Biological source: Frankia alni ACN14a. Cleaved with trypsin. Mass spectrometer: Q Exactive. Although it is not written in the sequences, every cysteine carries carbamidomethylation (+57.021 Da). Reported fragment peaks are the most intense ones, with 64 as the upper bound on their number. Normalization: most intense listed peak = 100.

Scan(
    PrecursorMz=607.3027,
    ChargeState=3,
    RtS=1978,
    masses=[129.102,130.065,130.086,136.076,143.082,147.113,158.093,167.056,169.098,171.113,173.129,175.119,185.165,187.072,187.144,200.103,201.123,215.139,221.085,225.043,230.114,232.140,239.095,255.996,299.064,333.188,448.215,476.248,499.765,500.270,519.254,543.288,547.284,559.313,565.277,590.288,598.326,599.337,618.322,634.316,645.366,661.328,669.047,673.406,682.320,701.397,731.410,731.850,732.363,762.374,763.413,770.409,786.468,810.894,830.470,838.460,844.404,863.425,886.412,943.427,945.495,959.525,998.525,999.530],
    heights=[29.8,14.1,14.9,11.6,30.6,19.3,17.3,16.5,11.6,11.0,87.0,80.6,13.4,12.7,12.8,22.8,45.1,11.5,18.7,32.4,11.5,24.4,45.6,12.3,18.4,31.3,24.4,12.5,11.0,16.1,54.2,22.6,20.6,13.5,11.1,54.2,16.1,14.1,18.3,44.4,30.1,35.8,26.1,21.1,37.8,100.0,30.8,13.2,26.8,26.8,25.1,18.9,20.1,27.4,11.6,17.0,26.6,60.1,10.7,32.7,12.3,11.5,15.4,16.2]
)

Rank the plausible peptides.
AASKDWNAITQSASVDR
Confidence in the match: firm, 99%

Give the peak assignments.
y1 (175.119) | y4 (476.248) | y5 (547.284) | y6 (634.316) | y7 (762.374) | y8 (863.425) | y13++ (731.850) | b2 (143.082) | b3 (230.114) | b8 (844.404) | y1-NH3 (158.093)

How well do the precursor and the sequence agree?
Using the theoretical m/z of 607.3026, one obtains an error of +0.1 ppm.

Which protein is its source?
Uncharacterized protein (FRAAL0837, Q0RSF7), residues 46 to 62.